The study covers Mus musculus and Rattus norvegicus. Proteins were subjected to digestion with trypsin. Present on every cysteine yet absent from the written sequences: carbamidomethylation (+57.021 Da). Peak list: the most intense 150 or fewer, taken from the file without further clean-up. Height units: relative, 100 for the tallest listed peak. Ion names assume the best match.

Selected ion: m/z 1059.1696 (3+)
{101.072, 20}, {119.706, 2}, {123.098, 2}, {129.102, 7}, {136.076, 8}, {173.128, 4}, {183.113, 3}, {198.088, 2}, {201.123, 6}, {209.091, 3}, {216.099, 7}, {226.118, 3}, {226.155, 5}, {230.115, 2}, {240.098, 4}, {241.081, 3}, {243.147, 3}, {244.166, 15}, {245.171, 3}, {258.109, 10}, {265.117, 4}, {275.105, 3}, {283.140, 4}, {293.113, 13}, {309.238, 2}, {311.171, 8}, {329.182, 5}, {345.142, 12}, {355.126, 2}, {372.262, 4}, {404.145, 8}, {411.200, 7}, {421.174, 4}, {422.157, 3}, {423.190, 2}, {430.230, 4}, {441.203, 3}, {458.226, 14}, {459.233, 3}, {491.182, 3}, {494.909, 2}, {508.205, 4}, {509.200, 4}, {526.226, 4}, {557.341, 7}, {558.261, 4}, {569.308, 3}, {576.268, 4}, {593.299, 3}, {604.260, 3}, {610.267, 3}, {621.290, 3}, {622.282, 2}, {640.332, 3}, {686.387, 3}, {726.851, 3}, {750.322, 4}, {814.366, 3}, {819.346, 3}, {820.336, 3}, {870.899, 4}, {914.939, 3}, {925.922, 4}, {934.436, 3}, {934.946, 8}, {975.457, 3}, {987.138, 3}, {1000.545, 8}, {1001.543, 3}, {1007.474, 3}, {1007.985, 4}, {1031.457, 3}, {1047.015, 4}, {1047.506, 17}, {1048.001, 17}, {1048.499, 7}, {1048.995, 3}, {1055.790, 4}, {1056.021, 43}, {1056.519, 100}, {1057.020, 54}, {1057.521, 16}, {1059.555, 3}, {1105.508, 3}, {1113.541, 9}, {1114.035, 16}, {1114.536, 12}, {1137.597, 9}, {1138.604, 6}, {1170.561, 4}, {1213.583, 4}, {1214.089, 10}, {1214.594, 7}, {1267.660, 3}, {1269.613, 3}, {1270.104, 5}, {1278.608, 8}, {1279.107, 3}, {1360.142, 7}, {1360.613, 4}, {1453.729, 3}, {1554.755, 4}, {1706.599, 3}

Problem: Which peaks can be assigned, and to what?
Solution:
immonium Q	101.072
y1-H2O	129.102
immonium Y	136.076
a2	173.128
b2-H2O	183.113
b2	201.123
y2-H2O	226.155
y2	244.166
y2 M+1	245.171
int. PGQ	283.140
b3-H2O	311.171
b3	329.182
int. SQE	345.142
y3	372.262
int. EYE-H2O	404.145
int. PGQQ	411.200
int. QEY	421.174
int. EYE	422.157
a4	430.230
b4-NH3	441.203
b4	458.226
b4 M+1	459.233
int. SQEY	508.205
y5	557.341
y10++	569.308
b5-NH3	604.260
b5	621.290
y6	686.387
b6	750.322
b7-H2O	819.346
b7-NH3	820.336
y15++	914.939
y9	1000.545
y9 M+1	1001.543
y18-H2O++	1047.015
y18-NH3++	1047.506
y18-NH3++ M+1	1048.001
y18-NH3++ M+2	1048.499
y18-NH3++ M+3	1048.995
y18++	1056.021
y18++ M+1	1056.519
y18++ M+2	1057.020
y18++ M+3	1057.521
y19++	1113.541
y19++ M+1	1114.035
y19++ M+2	1114.536
y10	1137.597
y10 M+1	1138.604
y21++	1213.583
y21++ M+1	1214.089
y21++ M+2	1214.594
y22-NH3++	1269.613
y22-NH3++ M+1	1270.104

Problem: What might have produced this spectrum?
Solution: LSQEYESIDPGQQFTWEHSNLEANKPK
Chance of being right: 99%